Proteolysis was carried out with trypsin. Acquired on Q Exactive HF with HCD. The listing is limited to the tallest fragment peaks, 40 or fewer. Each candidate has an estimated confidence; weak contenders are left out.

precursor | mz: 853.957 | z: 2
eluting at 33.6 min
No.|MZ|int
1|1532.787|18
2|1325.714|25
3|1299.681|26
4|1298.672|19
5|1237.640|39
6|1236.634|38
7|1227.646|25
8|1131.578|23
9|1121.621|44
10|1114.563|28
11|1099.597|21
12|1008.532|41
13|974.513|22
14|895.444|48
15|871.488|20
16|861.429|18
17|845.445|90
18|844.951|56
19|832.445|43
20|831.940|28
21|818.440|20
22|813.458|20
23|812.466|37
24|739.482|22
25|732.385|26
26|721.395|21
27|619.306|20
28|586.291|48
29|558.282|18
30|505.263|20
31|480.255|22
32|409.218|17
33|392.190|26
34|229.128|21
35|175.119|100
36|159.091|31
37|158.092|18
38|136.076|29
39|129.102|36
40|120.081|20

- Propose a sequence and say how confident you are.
  VTNRDIIC(+71.04)QIAYAR - very likely, 90%

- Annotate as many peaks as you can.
  175.12: y1 | 409.22: y3 | 480.26: y4 | 721.40: y6 | 895.44: y7 | 1008.53: y8 | 1121.62: y9 | 1236.63: y10 | 586.29: b5 | 812.47: b7 | 1114.56: b9 | 1227.65: b10 | 1298.67: b11 | 1532.79: b13 | 158.09: y1-NH3 | 229.13: y2-NH3 | 392.19: y3-NH3 | 844.95: prec-H2O²⁺ | 845.45: prec-NH3²⁺ | 136.08: Imm-Y | 1237.64: y10 iso1 | 1299.68: b11 iso1